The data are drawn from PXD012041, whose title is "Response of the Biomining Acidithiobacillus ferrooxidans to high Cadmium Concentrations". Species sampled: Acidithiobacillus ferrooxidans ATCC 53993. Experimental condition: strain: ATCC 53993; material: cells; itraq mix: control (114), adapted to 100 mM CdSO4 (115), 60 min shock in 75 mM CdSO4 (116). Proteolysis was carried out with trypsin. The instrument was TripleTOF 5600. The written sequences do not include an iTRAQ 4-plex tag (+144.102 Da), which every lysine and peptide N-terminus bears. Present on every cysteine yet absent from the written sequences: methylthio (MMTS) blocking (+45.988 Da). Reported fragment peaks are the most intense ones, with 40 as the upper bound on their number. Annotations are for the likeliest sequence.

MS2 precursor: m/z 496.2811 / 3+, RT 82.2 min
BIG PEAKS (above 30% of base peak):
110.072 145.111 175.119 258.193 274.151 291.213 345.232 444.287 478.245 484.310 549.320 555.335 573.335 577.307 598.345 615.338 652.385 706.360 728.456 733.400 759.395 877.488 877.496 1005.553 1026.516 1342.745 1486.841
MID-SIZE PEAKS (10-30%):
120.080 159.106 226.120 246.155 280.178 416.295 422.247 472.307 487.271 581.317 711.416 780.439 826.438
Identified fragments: y1 at 175.12, y6 at 728.46, y7^2 at 422.25, y11^2 at 615.34, b1 at 258.19, b2 at 345.23, b3 at 444.29, b4 at 573.34, b6 at 759.40, y5-17 at 598.35, y6-17 at 711.42, y7-17 at 826.44, b4-18 at 555.34, b9-17 at 1026.52, a3 at 416.30, parent at 1486.84, intact tag at 145.11
Peptide candidates:
1. LSVEADINGLRR (0.99)
Theoretical neutral mass: 1485.8385 Da | Precursor mass error: -11.5 ppm | Source protein: Keratin, type I cytoskeletal 17 (KRT17, Q04695) | Residues: 181-192 | Taxon: Homo sapiens | Observed mass: 1485.821 Da | Order taken from the database: I7-R11